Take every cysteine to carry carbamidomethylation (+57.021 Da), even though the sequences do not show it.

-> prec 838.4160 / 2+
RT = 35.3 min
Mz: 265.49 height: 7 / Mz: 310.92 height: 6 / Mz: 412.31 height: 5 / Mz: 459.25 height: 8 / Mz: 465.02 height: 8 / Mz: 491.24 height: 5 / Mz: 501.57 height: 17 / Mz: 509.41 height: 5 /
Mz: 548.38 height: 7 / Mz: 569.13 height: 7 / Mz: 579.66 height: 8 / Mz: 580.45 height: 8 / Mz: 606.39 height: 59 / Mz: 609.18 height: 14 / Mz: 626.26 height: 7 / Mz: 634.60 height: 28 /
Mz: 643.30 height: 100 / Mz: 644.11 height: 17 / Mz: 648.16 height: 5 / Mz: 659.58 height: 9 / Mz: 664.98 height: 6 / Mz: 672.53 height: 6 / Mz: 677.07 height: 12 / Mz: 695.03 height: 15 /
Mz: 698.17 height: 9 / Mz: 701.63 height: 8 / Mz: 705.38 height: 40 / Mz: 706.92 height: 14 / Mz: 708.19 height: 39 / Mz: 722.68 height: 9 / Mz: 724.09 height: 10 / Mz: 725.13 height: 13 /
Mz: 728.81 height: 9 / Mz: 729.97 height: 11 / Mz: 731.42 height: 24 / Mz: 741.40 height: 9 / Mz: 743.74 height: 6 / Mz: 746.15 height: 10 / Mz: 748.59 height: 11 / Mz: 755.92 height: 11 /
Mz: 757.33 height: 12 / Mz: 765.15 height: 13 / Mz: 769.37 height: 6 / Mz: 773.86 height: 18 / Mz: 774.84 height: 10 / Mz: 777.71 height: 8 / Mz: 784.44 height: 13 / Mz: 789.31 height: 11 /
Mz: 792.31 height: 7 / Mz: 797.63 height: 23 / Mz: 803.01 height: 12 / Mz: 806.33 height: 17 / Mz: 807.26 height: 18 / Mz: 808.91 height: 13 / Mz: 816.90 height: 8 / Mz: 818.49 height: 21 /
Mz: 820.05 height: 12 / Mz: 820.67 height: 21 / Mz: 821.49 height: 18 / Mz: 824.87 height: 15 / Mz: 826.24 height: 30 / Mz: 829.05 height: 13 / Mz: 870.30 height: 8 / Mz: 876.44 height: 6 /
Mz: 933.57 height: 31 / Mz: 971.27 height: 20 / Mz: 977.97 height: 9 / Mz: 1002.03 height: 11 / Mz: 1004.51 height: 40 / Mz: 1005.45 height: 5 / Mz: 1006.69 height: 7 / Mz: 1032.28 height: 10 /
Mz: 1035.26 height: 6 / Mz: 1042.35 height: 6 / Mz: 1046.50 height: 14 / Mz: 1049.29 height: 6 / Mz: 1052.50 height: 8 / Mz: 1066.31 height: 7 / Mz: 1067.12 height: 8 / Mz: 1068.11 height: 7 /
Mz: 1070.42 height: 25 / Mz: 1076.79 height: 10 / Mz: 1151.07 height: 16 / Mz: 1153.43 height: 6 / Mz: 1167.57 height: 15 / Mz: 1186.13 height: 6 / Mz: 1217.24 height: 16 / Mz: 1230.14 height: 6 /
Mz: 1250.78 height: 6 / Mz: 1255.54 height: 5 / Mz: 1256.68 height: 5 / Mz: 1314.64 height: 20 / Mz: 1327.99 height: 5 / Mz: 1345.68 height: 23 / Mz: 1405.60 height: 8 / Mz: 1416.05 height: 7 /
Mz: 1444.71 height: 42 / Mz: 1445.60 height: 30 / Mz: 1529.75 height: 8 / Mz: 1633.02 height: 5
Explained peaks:
mz,ion
459.25,y4
491.24,b4-H2O
509.41,b4
606.39,y5
705.38,y6
708.19,y12 2+
765.15,y13 2+
818.49,y7
933.57,y8
1004.51,y9
1005.45,y9 isotope
1052.50,b9-H2O
1070.42,b9
1167.57,y10
1314.64,y11
1345.68,b11
1444.71,b12
1445.60,b12 isotope
Peptide candidates:
* FITM(+15.99)YADIVM(+15.99)QVGR (firm, 99%)
PTMs: oxidation on M4 and oxidation on M10 | Chemical formula: C74H118N18O22S2 | Monoisotopic mass: 1674.8110 Da | Error: +3.9 ppm | Intensity explained: 31% | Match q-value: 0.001 | Protein: Pyruvate, phosphate dikinase (Tb11.02.4150, Q385E1) | Observed mass: 1674.817 Da | Stretches of unproven order: G13-R14

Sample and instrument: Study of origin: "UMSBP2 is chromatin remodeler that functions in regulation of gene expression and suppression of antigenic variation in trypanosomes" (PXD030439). Derived from Trypanosoma brucei. Recorded for this sample: material: cell lysate; treatment: affinity pull-down with TbUMSBP2 bait; extract: high-salt eluate, SDS-PAGE gel band, tryptic digest. Protease: trypsin. Acquisition: CID on LTQ Orbitrap. Expect fragment mass errors of up to 0.5 m/z.